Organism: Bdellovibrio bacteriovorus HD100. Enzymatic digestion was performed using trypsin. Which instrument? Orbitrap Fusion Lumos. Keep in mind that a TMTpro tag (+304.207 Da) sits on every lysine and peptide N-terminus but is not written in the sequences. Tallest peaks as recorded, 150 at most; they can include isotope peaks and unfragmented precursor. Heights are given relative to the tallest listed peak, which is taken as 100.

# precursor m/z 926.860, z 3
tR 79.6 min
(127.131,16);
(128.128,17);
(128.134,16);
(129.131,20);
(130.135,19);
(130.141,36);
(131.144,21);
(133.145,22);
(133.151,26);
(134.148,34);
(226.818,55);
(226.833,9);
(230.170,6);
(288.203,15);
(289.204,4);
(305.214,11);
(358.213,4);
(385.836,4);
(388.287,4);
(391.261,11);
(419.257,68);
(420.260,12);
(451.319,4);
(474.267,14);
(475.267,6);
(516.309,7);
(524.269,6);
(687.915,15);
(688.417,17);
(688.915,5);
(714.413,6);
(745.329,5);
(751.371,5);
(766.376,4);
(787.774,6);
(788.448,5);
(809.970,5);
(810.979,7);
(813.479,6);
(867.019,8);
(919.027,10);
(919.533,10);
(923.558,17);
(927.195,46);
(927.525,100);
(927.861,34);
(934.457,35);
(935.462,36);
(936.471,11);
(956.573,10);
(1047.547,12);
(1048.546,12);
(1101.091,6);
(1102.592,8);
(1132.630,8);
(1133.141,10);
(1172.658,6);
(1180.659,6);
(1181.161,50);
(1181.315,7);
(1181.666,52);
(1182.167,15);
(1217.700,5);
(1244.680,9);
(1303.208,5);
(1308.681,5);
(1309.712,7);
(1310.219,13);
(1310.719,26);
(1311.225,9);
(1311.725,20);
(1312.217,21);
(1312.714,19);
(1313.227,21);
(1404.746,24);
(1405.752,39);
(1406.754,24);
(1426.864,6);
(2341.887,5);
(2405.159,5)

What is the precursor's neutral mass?
From (m/z − 1.00728) × 3 we get 2777.558 Da.

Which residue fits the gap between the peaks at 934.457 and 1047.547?
The spacing of 113.090 matches leucine or isoleucine (L/I), whose residue mass is 113.084.

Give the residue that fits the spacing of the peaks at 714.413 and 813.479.
The gap amounts to 99.066; the matching residue is valine (V) at residue mass 99.068.

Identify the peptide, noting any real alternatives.
NPPTVEKPFIIPAYEGEIR (prob. 99%)

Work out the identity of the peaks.
288.203 y2, 474.267 y4, 766.376 y6, 934.457 y8, 1047.547 y9, 524.269 y9++, 1404.746 y12, 919.027 y13++, 1180.659 y18++, 419.257 b1, 516.309 b2, 714.413 b4, 813.479 b5, 687.915 b7++, 809.970 b9++, 1172.658 b16-H2O++, 391.261 a1, 358.213 int PFI, 956.573 int PPTVEK, 305.214 whole tag, 127.131 reporter ion, 128.128 reporter ion, 128.134 reporter ion, 129.131 reporter ion, 130.135 reporter ion, 130.141 reporter ion, 131.144 reporter ion, 133.145 reporter ion, 133.151 reporter ion, 134.148 reporter ion, 289.204 y2 iso1, 420.260 b1 iso1, 475.267 y4 iso1, 688.417 b7++ iso1, 688.915 b7++ iso2, 919.533 y13++ iso1, 935.462 y8 iso1, 936.471 y8 iso2, 1048.546 y9 iso1, 1405.752 y12 iso1, 1406.754 y12 iso2

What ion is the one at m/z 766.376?
It is y6 at m/z 766.376: the last 6 residues (YEGEIR), charge 1+.